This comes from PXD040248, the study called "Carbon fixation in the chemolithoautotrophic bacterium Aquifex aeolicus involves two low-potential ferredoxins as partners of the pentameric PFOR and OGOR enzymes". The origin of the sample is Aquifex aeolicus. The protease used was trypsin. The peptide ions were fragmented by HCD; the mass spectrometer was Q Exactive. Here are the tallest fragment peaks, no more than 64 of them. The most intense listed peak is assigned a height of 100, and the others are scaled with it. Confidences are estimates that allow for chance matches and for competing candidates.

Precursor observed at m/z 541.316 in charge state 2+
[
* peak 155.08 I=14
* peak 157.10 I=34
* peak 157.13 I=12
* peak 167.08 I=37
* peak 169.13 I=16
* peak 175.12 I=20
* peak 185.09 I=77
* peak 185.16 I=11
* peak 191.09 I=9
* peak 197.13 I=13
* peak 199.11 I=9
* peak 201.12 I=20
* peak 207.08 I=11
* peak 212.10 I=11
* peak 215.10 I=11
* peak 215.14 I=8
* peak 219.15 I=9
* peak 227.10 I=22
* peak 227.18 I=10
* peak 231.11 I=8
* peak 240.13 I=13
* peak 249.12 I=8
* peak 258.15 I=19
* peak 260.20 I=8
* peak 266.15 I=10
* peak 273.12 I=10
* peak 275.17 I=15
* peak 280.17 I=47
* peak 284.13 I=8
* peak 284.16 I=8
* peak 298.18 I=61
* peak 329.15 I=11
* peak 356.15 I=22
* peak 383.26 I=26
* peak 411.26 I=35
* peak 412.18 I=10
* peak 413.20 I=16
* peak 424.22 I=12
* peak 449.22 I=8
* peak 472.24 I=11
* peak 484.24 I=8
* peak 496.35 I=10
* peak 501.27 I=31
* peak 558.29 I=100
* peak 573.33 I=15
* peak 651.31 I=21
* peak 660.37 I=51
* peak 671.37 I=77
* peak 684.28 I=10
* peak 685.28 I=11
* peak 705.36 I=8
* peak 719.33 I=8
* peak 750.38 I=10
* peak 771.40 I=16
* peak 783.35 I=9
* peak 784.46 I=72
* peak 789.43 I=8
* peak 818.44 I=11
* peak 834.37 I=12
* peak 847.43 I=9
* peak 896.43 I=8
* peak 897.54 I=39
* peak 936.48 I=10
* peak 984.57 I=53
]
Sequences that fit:
- PSIILGPEQK	0.99
Modifications: none
Chemical formula: C49H84N12O15
Monoisotopic mass: 1080.6179 Da
Share of listed intensity explained: 62%
From protein: NADH dehydrogenase (Ubiquinone) (nueM, O66532)
Position in protein: 149-158
Taxon: Aquifex aeolicus
Precursor neutral mass: 1080.617 Da
Order not shown by the fragments: P7-E8, Q9-K10
Ion assignments:
558.29 → y(5)
185.09 → b(2)
671.37 → y(6)
784.46 → y(7)
298.18 → b(3)
984.57 → y(9)
280.17 → b(3)-H2O
897.54 → y(8)
167.08 → b(2)-H2O
411.26 → b(4)
157.10 → a(2)
501.27 → y(4)
383.26 → a(4)
227.10 → int PE
201.12 → int SI
258.15 → y(2)-NH3
275.17 → y(2)
155.08 → int GP
412.18 → int GPEQ
227.18 → int II
199.11 → int PE-CO
284.13 → int GPE
484.24 → y(4)-NH3